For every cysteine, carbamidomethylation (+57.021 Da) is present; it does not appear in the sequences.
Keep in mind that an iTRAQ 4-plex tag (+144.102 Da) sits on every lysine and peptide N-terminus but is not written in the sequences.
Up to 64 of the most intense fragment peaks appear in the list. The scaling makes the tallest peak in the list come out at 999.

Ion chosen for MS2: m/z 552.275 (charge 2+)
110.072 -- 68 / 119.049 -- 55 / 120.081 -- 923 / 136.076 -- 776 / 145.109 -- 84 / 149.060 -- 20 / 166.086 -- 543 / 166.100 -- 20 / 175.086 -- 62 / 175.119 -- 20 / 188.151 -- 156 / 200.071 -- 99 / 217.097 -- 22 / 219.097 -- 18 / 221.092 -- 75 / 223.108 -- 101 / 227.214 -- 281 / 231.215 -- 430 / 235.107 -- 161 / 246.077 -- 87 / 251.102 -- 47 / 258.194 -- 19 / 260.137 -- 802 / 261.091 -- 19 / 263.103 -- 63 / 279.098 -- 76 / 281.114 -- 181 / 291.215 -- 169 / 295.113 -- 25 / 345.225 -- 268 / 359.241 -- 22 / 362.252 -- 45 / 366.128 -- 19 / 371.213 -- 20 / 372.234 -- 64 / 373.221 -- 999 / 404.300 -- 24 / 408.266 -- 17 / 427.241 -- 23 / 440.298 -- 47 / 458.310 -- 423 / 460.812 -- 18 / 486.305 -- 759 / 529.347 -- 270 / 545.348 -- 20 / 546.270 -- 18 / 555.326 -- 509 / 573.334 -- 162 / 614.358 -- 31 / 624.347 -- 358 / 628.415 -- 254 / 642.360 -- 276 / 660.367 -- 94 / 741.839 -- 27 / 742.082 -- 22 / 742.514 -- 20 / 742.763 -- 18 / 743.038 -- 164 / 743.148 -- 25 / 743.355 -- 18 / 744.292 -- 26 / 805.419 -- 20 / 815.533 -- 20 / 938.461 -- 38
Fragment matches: y1 +F (166.086), y2 +D (281.114), b1 +D (260.137), b2 +L (373.221), b3 +L (486.305), b4 +S (573.334), b5 +S (660.367), b7 +YD (938.461), y2-H2O (263.103), b4-H2O (555.326), b5-H2O (642.360), b6-H2O (805.419), a2 (345.225), a3 (458.310), int. SY-CO (223.108), int. SY (251.102), int. YD (279.098), int. SYD (366.128), F immonium (120.081), Y immonium (136.076), tag ion (145.109)
ID: DLLSSYDF (0.99)
Matched intensity: 68% | Bonds covered: 7 of 7 | Observed mass: 1102.535 Da | Cleavage: one end was not made by the enzyme | Residues the ladder does not order: none

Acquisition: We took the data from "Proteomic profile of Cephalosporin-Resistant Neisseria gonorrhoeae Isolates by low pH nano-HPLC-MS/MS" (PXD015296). The origin of the sample is Neisseria gonorrhoeae. The sample: material: cells; medium: GC agar; time: 20 h growth; extract: whole-cell lysate, tryptic peptides; itraq channels: reference strain ATCC 49226 (114) and three cephalosporin-resistant clinical isolates (115, 116, 117). Proteins were subjected to digestion with trypsin. The instrument used was Q Exactive.